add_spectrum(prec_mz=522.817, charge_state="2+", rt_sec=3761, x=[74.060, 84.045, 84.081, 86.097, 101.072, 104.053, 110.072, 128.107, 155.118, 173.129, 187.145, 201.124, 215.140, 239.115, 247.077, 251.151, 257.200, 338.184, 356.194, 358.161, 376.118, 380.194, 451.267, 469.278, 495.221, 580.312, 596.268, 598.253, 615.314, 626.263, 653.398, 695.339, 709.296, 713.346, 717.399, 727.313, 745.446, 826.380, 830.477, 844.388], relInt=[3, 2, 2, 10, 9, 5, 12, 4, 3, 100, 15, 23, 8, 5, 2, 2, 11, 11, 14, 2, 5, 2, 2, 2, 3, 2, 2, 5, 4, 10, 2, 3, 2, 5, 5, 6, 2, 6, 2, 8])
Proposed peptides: {"SLVEELKKV": "favoured, 65%"}
Precursor neutral mass: 1043.619 Da
Fragment assignments:
173.13: a2
201.12: b2
257.20: int. KK
86.10: imm. L/I
84.05: imm. E-H2O
745.45: y6
84.08: imm. K-NH3
358.16: int. VEE

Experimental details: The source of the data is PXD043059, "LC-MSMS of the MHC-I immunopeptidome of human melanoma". Taxonomy: Homo sapiens. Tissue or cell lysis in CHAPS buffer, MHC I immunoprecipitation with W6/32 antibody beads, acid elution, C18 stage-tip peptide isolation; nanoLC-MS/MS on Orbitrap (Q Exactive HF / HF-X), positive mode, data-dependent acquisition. Recorded for this sample: extract: MHC class I immunoprecipitated peptides. The peptides were measured without protease digestion.